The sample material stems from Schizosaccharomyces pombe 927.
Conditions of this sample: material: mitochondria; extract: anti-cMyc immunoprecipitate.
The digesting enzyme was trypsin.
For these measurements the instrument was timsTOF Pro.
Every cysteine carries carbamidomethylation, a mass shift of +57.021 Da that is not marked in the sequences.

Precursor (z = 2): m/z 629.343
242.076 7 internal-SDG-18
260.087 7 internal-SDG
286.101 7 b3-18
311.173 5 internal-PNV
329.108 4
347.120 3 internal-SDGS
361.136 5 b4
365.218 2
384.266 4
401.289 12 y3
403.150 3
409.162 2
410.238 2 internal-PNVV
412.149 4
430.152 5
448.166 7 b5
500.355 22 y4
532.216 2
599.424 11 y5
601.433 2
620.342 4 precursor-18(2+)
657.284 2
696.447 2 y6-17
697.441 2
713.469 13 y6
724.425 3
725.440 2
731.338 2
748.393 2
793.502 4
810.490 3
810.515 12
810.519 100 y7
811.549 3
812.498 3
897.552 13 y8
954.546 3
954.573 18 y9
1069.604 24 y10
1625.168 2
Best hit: TSDGSPNVVLIR, almost certain
Modified residues: none
Elemental formula: C53H92N16O19
Calculated monoisotopic mass: 1256.6725 Da
Intensity explained: 79%
Cleavages seen: 8 of 11
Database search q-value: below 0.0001
Source protein: Meiotically up-regulated gene 86 protein (mug86, O14201)
Protein's organism: Schizosaccharomyces pombe
Precursor neutral mass: 1256.671 Da